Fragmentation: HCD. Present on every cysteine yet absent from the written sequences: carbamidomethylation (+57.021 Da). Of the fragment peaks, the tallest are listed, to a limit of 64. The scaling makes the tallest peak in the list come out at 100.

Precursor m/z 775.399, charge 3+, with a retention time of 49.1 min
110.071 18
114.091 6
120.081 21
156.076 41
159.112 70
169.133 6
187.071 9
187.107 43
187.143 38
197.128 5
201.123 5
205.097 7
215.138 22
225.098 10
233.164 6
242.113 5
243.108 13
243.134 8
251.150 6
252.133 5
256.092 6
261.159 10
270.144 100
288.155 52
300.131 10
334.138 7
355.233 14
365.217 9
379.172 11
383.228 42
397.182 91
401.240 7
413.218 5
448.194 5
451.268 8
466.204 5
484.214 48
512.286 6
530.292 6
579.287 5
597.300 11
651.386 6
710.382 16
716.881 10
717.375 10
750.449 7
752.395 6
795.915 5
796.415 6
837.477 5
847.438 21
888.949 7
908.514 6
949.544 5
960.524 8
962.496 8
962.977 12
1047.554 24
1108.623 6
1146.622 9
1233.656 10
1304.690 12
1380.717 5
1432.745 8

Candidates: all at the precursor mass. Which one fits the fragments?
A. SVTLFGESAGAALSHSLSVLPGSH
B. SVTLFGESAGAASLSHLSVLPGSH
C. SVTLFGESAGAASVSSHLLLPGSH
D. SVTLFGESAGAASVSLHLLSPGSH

Option D: SVTLFGESAGAASVSLHLLSPGSH. Compare the matched b and y ions: 15 for A, 16 for B, 18 for C and 21 for D.

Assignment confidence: high
Annotated peaks: 156.076 (y_1); 243.108 (y_2); 300.131 (y_3); 397.182 (y_4); 484.214 (y_5); 597.300 (y_6); 710.382 (y_7); 847.438 (y_8); 960.524 (y_9); 1047.554 (y_10); 1146.622 (y_11); 1233.656 (y_12); 1304.690 (y_13); 1432.745 (y_15); 716.881 (y_15++); 752.395 (y_16++); 795.915 (y_17++); 888.949 (y_19++); 187.107 (b_2); 288.155 (b_3); 401.240 (b_4); 225.098 (y_2-H2O); 379.172 (y_4-H2O); 466.204 (y_5-H2O); 579.287 (y_6-H2O); 270.144 (b_3-H2O); 383.228 (b_4-H2O); 530.292 (b_5-H2O); 159.112 (a_2); 187.071 (GE internal); 187.143 (TL-CO internal); 197.128 (TL-H2O internal); 201.123 (VT internal); 205.097 (FG internal); 215.138 (TL internal); 233.164 (LF-CO internal); 242.113 (SPG internal); 251.150 (LH internal); 261.159 (LF internal); 334.138 (FGE internal); 451.268 (SLHL internal); 110.071 (imm(H)); 120.081 (imm(F)); 796.415 (y_17++ isotope)